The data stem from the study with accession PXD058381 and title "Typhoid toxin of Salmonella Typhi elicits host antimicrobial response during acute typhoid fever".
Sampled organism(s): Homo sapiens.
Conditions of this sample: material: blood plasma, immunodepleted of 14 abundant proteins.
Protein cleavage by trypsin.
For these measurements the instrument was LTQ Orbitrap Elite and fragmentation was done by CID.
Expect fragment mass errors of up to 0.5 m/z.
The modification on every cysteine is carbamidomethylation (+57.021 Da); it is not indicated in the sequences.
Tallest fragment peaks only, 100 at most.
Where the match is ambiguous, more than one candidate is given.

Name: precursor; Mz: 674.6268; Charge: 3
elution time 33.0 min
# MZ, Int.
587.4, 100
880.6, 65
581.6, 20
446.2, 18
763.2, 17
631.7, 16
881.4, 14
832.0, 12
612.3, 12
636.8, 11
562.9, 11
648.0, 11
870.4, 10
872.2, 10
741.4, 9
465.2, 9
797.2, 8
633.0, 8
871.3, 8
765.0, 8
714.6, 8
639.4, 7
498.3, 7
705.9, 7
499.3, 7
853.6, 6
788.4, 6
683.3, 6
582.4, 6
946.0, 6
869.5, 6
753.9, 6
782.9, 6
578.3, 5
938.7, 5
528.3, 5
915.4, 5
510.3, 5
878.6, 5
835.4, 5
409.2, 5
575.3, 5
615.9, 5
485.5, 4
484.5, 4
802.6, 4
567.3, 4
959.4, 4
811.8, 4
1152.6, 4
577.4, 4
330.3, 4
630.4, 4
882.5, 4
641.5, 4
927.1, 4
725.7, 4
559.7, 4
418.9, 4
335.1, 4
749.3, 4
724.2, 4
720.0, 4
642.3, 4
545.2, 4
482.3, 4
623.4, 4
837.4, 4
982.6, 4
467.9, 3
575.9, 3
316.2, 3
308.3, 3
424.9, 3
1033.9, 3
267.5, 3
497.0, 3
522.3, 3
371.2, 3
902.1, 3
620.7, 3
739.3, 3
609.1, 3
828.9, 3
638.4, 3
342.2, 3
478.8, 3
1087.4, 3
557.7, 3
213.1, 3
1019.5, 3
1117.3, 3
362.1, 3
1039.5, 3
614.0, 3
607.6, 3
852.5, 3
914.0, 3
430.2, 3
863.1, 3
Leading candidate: [Formyl]-FSPATHPSEGLEENYCR [80%]; else FS[Formyl]PATHPSEGLEENYCR [5%]
Localization is not certain.
From protein: Plasminogen (PLG, P00747) | Measured neutral mass: 2020.859 Da
Identified fragments, taking the likeliest candidate: 587.4 y15^3+; 880.6 y15^2+; 763.2 b14^2+; 832.0 y14^2+; 612.3 y4; 870.4 y6; 741.4 y5; 498.3 y3; 1152.6 b11; 982.6 b9; 1039.5 b10